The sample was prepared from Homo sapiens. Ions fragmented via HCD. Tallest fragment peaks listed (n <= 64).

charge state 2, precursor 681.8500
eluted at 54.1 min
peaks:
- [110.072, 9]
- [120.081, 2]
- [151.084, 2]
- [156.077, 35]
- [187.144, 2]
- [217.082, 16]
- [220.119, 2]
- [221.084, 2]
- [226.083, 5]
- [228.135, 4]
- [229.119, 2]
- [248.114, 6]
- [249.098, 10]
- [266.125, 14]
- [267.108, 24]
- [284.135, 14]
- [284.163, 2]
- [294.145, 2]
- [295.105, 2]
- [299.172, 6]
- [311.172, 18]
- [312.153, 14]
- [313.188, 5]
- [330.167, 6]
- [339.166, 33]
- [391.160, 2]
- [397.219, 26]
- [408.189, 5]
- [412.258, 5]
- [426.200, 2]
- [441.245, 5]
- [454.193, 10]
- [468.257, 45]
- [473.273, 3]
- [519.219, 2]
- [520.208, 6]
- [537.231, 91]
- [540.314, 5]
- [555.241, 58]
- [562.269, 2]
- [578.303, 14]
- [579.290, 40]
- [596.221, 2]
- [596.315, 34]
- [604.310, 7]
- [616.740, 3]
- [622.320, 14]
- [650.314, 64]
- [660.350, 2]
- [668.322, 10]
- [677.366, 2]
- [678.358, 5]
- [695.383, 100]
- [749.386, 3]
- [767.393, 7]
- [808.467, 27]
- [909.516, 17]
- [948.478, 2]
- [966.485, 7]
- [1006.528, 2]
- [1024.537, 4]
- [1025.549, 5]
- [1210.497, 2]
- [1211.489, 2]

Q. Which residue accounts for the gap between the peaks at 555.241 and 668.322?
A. The observed gap, 113.081, agrees with the residue mass of leucine or isoleucine (L/I), 113.084.

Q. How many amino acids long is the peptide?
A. The peptide has 12 residues.

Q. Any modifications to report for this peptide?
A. Yes. Modification(s): cyclisation to pyroglutamate on the N-terminus.

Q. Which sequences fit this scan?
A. (-17.03)-QNLDTIVQAIQH [fairly confident]

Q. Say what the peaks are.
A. y6 695.38, b5-H2O 537.23, b6-H2O 650.31, b5 555.24, y4 468.26, y5-NH3 579.29, y1 156.08, y5 596.32, b3 339.17, y7 808.47, y3 397.22, y2-NH3 267.11, a3 311.17, y8 909.52, internal-DT 217.08, y2-H2O 266.13, y2 284.14, internal-LDT-H2O 312.15, b4 454.19, b6 668.32, imm. H 110.07, b9 966.49, b7 767.39, internal-LDT 330.17, internal-VQA 299.17, internal-QAIQ 441.25, internal-IVQA 412.26, internal-QAI 313.19, b2 226.08, y9 M+1 1025.55, y6-NH3 678.36, internal-NL 228.14, y9 1024.54, b7-H2O 749.39, internal-LD 229.12, y9-H2O 1006.53, b9-H2O 948.48, a4 426.20

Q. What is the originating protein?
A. Transcription factor AP-4 (TFAP4, Q01664), residues 267 to 278.

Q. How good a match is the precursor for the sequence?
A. Taking 681.8542 as the calculated m/z, the error equals -6.2 ppm.

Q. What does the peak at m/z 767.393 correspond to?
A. m/z 767.393 is identified as b7, representing the first 7 residues (QNLDTIV), charge 1+.

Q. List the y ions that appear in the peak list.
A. y1, y2, y3, y4, y5, y6, y7, y8 and y9.